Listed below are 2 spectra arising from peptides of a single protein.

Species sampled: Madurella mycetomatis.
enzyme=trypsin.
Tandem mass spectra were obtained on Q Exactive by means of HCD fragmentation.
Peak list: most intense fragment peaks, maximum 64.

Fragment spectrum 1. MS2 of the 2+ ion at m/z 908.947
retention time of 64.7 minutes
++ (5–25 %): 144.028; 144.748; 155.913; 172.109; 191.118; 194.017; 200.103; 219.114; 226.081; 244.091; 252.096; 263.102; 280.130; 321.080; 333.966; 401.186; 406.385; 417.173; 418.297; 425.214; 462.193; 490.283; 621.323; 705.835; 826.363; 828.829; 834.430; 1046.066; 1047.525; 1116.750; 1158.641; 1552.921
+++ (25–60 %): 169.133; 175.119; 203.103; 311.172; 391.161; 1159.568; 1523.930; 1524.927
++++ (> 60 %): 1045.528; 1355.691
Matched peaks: 172.109 QA-CO internal | 175.119 y(1)+ | 200.103 QA internal | 244.091 DQ internal | 263.102 b(2)+ | 311.172 PVN internal | 391.161 b(3)+ | 425.214 VNPN internal | 462.193 b(4)+ | 490.283 y(4)+ | 621.323 y(5)+ | 834.430 y(7)+ | 1045.528 y(9)+ | 1159.568 y(10)+ | 1355.691 y(12)+
Call: FDQAPVNPNNVMMALR 99%

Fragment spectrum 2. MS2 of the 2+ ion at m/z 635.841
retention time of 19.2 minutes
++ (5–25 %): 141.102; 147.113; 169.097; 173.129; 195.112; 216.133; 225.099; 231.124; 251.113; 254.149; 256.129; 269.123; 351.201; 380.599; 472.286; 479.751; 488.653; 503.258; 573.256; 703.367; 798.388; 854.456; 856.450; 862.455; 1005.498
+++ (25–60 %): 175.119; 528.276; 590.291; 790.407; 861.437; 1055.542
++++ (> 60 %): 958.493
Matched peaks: 141.102 PA-CO internal | 169.097 PA internal | 175.119 y(1)+ | 195.112 PP internal | 216.133 b(2)+ | 256.129 PAS internal | 479.751 y(9)++ | 503.258 y(4)+ | 528.276 y(10)++ | 573.256 y(5)-NH3+ | 590.291 y(5)+ | 703.367 y(6)+ | 790.407 y(7)+ | 861.437 y(8)+ | 958.493 y(9)+ | 1055.542 y(10)+
Call: SKPPASLSEAQR 99%

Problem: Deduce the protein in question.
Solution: Ubiquitin homeostasis protein lub1 (MMYC01_204511, A0A175W6J4).

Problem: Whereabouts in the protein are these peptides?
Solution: SKPPASLSEAQR (564-575), FDQAPVNPNNVMMALR (645-660).

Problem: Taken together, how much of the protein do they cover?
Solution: Coverage: 28 of 808 residues, 3%.